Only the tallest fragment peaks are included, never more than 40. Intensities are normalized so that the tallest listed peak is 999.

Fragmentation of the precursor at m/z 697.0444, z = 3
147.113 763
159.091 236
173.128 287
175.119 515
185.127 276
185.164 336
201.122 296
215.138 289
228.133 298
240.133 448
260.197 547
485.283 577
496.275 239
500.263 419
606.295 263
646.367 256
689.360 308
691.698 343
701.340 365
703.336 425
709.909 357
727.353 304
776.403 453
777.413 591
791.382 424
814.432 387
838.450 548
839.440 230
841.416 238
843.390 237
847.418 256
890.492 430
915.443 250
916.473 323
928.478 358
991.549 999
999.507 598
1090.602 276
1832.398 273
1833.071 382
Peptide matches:
1) KELSENINAVTLMKEELK	0.99
Mods: none
Molecular formula: C90H157N23O31S
Calculated monoisotopic mass: 2088.1137 Da
Precursor mass error: -1.1 ppm
Bond coverage: 10 of 17
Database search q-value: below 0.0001
Protein's organism: Homo sapiens
Order not fixed by the main ion series: K1-N6, K14-E16
Marked peaks: {"y1": 147.113, "y2": 260.197, "y5": 646.367, "y6": 777.413, "y7": 890.492, "y8": 991.549, "y8^2": 496.275, "y9": 1090.602, "b6": 701.340, "b7": 814.432, "b8": 928.478, "b9": 999.507, "b9^2": 500.263, "b2-18": 240.133, "int. LS-28": 173.128, "int. LS": 201.122, "int. TL": 215.138, "int. NI": 228.133}

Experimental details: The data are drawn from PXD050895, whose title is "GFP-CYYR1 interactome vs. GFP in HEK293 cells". Organism: Homo sapiens. Digest: trypsin. Spectra from Q Exactive HF-X, fragmentation method HCD.